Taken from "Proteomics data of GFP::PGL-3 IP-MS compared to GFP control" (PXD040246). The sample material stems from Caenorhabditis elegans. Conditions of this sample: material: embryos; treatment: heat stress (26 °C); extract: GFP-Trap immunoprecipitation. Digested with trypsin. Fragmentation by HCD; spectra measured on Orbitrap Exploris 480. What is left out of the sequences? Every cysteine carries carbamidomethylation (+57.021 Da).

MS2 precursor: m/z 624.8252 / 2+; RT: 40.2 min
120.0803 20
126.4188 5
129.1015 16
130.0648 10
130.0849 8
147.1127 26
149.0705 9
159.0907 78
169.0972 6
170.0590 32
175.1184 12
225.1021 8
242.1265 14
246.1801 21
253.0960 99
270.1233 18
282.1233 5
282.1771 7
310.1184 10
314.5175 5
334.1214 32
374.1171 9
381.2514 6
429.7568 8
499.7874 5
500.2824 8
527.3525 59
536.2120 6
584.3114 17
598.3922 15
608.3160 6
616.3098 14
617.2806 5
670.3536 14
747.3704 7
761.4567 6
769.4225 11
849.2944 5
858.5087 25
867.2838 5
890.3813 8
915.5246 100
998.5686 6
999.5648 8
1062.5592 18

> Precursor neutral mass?
1247.636 Da. Working: subtract the proton mass 1.00728 from the m/z, then multiply by 2.

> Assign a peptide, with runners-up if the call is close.
  WM[Oxidation]GPYAPAIVK	99%

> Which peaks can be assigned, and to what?
y1-H2O (129.1015), y1-NH3 (130.0849), y1 (147.1127), immonium W (159.0907), int AP (169.0972), y2 (246.1801), b2-CH4SO (270.1233), b2 (334.1214), int PAIV (381.2514), y8++ (429.7568), y5 (527.3525), y6 (598.3922), parent-NH3++ (616.3098), y7 (761.4567), y8 (858.5087), b8 (890.3813), y9 (915.5246), y10-CH4SO (998.5686), y10 (1062.5592)

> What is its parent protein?
Abhydrolase domain-containing protein lid-1 (lid-1, O02218), residues 212 to 222.

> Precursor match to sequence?
The error is -1.1 ppm relative to the theoretical m/z of 624.8259.